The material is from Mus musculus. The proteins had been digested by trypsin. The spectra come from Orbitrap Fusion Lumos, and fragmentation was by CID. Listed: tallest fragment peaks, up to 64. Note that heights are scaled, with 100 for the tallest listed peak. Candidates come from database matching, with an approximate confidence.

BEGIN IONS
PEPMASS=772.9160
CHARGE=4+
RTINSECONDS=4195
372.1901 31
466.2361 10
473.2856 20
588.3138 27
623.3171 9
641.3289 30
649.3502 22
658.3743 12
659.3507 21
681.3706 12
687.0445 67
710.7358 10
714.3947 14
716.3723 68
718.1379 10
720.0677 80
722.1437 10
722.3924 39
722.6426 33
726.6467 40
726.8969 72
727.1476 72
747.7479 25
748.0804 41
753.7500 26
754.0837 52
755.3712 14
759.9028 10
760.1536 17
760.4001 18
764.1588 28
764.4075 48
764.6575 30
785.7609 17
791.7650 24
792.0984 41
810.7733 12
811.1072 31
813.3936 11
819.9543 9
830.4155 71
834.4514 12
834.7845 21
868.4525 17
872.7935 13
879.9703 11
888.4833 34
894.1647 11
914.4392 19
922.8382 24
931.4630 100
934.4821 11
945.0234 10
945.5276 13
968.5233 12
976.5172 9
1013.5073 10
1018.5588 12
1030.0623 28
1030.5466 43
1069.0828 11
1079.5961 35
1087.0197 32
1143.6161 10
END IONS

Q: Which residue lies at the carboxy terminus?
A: It is arginine (R).

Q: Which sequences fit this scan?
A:
#1 NAHSTAISGLTFLHREPLLVTNGADNALR, probability 99%

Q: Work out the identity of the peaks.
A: internal-VTNG (372.1901) | y9 2+ (466.2361) | y4 (473.2856) | y5 (588.3138) | b18 3+ (649.3502) | y6 (659.3507) | b19 3+ (687.0445) | y7 (716.3723) | b20 3+ (720.0677) | y27 4+ (726.6467) | y27 4+ isotope (726.8969) | y27 4+ 2nd isotope (727.1476) | b21 3+ (753.7500) | b21 3+ isotope (754.0837) | b22 3+ (791.7650) | b22 3+ isotope (792.0984) | b23 3+ (810.7733) | b23 3+ isotope (811.1072) | y8-NH3 (813.3936) | y15 2+ (819.9543) | y8 (830.4155) | b24 3+ (834.4514) | b24 3+ isotope (834.7845) | b16 2+ (868.4525) | b25 3+ (872.7935) | y16-NH3 2+ (879.9703) | y16 2+ (888.4833) | y9-NH3 (914.4392) | y26 3+ (922.8382) | y9 (931.4630) | b27 3+ (934.4821) | y17 2+ (945.0234) | y17 2+ isotope (945.5276) | y27 3+ (968.5233) | y10-NH3 (1013.5073) | y18 2+ (1018.5588) | b19 2+ (1030.0623) | y19 2+ (1069.0828) | b20 2+ (1079.5961) | y11 (1143.6161)